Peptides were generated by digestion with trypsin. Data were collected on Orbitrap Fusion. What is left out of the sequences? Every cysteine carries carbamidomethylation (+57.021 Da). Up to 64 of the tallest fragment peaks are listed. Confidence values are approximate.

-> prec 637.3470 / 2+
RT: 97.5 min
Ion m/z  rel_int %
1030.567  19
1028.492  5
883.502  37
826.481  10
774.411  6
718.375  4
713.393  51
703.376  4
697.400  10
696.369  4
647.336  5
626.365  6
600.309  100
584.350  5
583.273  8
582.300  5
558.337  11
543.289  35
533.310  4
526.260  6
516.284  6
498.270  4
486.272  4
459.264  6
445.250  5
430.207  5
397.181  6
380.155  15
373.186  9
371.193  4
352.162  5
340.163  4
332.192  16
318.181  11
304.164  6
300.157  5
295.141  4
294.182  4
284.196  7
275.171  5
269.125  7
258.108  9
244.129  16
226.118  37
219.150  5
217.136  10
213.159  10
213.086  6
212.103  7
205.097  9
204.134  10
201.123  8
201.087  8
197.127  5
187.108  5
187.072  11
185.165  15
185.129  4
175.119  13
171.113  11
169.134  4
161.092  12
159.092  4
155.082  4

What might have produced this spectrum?
GSVFGLLGPNGAGK
Probability: 99%

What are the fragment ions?
mz,ion
155.08,internal GP
171.11,internal GL
187.11,y2-NH3
204.13,y2
205.10,internal FG
212.10,internal PN
226.12,b3-H2O
244.13,b3
269.13,internal GPN
275.17,y3
284.20,internal GLL
304.16,internal VFG
318.18,internal FGL
332.19,y4
340.16,internal PNGA
373.19,b4-H2O
397.18,internal PNGAG
430.21,b5-H2O
526.26,y6-NH3
543.29,y6
600.31,y7
696.37,y8-NH3
713.39,y8
826.48,y9
883.50,y10
1030.57,y11

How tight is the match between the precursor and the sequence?
Calculated m/z: 637.3486; error: -2.5 ppm.

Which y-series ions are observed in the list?
y2, y3, y4, y6, y7, y8, y9, y10 and y11.

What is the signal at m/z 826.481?
The ion at m/z 826.481 is y9, corresponding to the last 9 residues (LLGPNGAGK), charge 1+.